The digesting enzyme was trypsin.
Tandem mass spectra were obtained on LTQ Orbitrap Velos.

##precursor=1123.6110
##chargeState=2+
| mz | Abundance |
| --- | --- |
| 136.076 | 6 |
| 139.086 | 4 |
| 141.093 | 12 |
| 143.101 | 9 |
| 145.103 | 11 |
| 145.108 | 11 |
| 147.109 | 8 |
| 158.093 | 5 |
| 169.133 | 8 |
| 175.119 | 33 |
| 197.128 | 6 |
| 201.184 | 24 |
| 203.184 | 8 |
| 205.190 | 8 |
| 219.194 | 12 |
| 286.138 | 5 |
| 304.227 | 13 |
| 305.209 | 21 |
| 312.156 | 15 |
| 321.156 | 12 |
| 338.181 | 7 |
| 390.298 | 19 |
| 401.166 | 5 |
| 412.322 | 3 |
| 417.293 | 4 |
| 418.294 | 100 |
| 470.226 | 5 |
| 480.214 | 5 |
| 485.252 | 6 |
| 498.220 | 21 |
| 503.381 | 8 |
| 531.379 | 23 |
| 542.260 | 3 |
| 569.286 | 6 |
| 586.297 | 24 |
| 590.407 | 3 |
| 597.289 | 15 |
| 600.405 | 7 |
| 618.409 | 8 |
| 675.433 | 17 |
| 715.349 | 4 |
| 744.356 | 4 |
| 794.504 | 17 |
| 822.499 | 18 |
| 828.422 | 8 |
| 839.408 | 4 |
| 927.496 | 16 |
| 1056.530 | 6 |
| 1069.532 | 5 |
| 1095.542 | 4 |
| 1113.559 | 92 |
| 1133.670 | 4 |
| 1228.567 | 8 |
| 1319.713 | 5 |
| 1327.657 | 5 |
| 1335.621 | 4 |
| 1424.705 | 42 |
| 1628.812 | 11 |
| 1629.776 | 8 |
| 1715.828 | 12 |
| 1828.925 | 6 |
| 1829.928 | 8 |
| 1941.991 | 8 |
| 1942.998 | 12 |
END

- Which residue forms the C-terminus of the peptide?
  Arginine, written R.

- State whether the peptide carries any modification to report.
  Yes, as follows: an iTRAQ 8-plex tag on the N-terminus.

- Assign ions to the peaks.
  175.119 (y1 +R), 338.181 (y2 +Y), 485.252 (y3 +F), 586.297 (y4 +T), 715.349 (y5 +E), 828.422 (y6 +L), 927.496 (y7 +V), 1056.530 (y8 +E), 1113.559 (y9 +G), 1228.567 (y10 +D), 1327.657 (y11 +V), 1424.705 (y12 +P), 1628.812 (y14 +GF), 1715.828 (y15 +S), 1828.925 (y16 +L), 418.294 (b1 +[iTRAQ8plex]-L), 531.379 (b2 +L), 618.409 (b3 +S), 675.433 (b4 +G), 822.499 (b5 +F), 1133.670 (b8 +PVD), 1319.713 (b10 +GE), 158.093 (y1-NH3), 321.156 (y2-NH3), 1095.542 (y9-H2O), 600.405 (b3-H2O), 390.298 (a1), 503.381 (a2), 590.407 (a3), 794.504 (a5), 169.133 (int PV-CO), 197.128 (int PV), 286.138 (int GEV), 312.156 (int PVD), 401.166 (int VDGE), 498.220 (int PVDGE), 597.289 (int PVDGEV), 136.076 (imm(Y)), 1829.928 (y16 isotope)

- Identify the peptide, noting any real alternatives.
  [iTRAQ8plex]-LLSGFPVDGEVLETFYR 0.99

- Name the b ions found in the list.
  b1, b2, b3, b4, b5, b8 and b10.

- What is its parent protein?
  Nucleoporin (PHATRDRAFT_43336, B7FRW9), residues 2080 to 2096.

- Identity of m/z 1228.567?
  That's y10 at m/z 1228.567, in other words the last 10 residues (DGEVLETFYR), charge 1+.

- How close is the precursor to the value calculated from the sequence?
  Compared with the calculated m/z (1123.6041), the error amounts to +6.1 ppm.